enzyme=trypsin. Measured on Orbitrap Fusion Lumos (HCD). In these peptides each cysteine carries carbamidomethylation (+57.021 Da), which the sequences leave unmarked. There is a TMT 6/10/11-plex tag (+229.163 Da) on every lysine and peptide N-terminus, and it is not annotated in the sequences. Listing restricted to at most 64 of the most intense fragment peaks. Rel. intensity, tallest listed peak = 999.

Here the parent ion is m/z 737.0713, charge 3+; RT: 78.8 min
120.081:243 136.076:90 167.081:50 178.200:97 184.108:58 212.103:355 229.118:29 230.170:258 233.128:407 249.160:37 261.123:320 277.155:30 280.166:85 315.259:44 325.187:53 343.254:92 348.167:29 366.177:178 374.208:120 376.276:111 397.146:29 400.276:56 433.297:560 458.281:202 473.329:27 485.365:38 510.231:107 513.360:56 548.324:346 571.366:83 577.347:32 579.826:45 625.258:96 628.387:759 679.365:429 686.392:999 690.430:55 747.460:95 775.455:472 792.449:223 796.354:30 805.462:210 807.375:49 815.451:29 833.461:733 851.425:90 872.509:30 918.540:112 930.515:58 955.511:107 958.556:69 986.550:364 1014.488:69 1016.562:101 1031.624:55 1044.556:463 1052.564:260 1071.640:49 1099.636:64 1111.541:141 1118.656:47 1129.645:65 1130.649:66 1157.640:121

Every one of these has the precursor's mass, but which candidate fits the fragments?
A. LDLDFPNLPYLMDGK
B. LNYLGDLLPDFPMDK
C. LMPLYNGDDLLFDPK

A.

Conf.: 0.99
Marked peaks: 376.28: y1, 433.30: y2, 548.32: y3, 679.37: y4, 792.45: y5, 955.51: y6, 1052.56: y7, 343.25: b1, 458.28: b2, 571.37: b3, 686.39: b4, 833.46: b5, 930.52: b6, 1044.56: b7, 1157.64: b8, 815.45: b5-H2O, 315.26: a1, 805.46: a5, 1016.56: a7, 1129.65: a8, 184.11: internal PN-CO, 212.10: internal PN, 229.12: internal DL, 233.13: internal PY-CO, 249.16: internal YL-CO, 261.12: internal PY, 277.16: internal YL, 325.19: internal PNL, 374.21: internal LPY, 120.08: Imm-F, 136.08: Imm-Y, 230.17: cleaved tag, 1130.65: a8 13C